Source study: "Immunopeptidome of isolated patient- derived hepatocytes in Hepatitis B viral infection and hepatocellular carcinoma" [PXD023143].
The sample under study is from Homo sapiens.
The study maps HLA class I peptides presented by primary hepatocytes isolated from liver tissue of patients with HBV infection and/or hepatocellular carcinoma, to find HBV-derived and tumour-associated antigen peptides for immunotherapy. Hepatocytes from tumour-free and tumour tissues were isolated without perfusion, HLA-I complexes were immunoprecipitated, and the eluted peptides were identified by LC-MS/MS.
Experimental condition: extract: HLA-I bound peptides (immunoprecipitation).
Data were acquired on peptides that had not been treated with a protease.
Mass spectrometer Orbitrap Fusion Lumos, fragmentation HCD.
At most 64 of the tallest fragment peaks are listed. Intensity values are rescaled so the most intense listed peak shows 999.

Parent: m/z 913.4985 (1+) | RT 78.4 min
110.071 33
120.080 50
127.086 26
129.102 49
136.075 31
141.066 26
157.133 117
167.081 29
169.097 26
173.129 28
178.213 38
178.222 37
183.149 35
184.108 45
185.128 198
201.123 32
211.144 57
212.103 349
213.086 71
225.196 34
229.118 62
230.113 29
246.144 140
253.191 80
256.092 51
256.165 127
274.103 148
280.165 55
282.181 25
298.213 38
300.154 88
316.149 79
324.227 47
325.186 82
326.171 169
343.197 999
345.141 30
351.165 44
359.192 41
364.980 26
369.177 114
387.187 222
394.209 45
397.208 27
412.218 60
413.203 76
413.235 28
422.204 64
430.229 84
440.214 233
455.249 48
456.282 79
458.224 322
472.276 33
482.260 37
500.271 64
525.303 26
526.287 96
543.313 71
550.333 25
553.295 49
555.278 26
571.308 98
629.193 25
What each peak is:
ion	m/z
y2 +NL	246.144
y4 +LP	456.282
b2 +AL	185.128
b3 +A	256.165
b4 +S	343.197
b5 +D	458.224
b6 +L	571.308
b4-H2O	325.186
b5-H2O	440.214
b6-H2O	553.295
a2	157.133
a5	430.229
a6	543.313
int(LP-CO)	183.149
int(PN-CO)	184.108
int(DL-CO)	201.123
int(LP)	211.144
int(PN)	212.103
int(DL)	229.118
int(ASD-H2O)	256.092
int(ASD)	274.103
int(SDL)	316.149
int(DLP)	326.171
int(LASD)	387.187
int(SDLP)	413.203
Shortlist:
1. ALASDLPNL | 0.99
Mass error: -0.5 ppm
Bonds covered: 6 of 8
Protein match: Stabilin-1 (STAB1, Q9NY15)
Location: 1805-1813
Protein's organism: Homo sapiens
Measured neutral mass: 912.491 Da
Order not fixed by the main ion series: A1-L2, N8-L9